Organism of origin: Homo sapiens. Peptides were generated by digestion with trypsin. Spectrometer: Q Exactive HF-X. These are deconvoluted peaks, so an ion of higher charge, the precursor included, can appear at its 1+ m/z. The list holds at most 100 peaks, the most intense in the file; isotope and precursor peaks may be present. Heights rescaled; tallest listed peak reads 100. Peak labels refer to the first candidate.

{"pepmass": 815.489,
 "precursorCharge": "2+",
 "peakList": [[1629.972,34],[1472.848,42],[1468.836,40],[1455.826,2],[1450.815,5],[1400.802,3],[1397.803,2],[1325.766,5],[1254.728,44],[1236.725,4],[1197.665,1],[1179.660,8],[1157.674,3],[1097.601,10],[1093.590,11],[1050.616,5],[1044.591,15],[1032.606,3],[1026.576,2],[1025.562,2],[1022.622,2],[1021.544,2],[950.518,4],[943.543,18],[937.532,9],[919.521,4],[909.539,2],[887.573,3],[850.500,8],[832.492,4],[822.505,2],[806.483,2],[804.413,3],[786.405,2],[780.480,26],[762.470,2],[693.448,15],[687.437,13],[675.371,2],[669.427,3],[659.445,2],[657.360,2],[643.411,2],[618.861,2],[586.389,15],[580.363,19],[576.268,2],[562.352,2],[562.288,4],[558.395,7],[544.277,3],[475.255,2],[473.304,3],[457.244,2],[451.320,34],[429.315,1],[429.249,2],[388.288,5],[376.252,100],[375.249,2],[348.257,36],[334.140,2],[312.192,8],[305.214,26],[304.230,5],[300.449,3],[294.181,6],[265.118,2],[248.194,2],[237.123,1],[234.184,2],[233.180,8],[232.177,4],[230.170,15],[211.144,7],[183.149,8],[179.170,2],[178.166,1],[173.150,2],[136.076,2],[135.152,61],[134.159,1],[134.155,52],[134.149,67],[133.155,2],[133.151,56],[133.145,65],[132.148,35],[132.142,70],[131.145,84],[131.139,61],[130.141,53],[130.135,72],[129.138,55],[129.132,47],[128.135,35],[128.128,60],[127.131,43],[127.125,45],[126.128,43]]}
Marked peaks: [(451.320, "y1"), (580.363, "y2"), (693.448, "y3"), (780.480, "y4"), (943.543, "y5"), (1044.591, "y6"), (1157.674, "y7"), (1254.728, "y8"), (376.252, "b1"), (473.304, "b2"), (586.389, "b3"), (687.437, "b4"), (850.500, "b5"), (937.532, "b6"), (1050.616, "b7"), (1179.660, "b8"), (562.352, "y2-18"), (762.470, "y4-18"), (1236.725, "y8-18"), (618.861, "y8-18^2+"), (669.427, "b4-18"), (832.492, "b5-18"), (919.521, "b6-18"), (1032.606, "b7-18"), (348.257, "a1"), (558.395, "a3"), (659.445, "a4"), (822.505, "a5"), (909.539, "a6"), (1022.622, "a7"), (806.483, "precursor-18^2+"), (1629.972, "precursor"), (183.149, "int PL-28"), (211.144, "int PL"), (237.123, "int TY-28"), (265.118, "int TY"), (294.181, "int PLT-18"), (312.192, "int PLT"), (475.255, "int PLTY"), (562.288, "int PLTYS"), (675.371, "int PLTYSL"), (136.076, "Imm-Y"), (305.214, "intact tag"), (126.128, "reporter"), (127.125, "reporter"), (127.131, "reporter"), (128.128, "reporter"), (128.135, "reporter"), (129.132, "reporter"), (129.138, "reporter"), (130.135, "reporter"), (130.141, "reporter"), (131.139, "reporter"), (131.145, "reporter"), (132.142, "reporter"), (132.148, "reporter"), (133.145, "reporter"), (133.151, "reporter"), (133.155, "reporter"), (134.149, "reporter"), (134.155, "reporter"), (134.159, "reporter"), (135.152, "reporter")]
Shortlist:
  [TMTpro]-APLTYSLEK[TMTpro], confident, 99%
Mods: a TMTpro tag on the N-terminus and a TMTpro tag on K9
Molecular formula: C63[13C]14H126N12[15N]4O21
Explained intensity: 88%
From protein: Myomesin-3 (MYOM3, Q5VTT5)
Organism: Homo sapiens
Order not fixed by the main ion series: none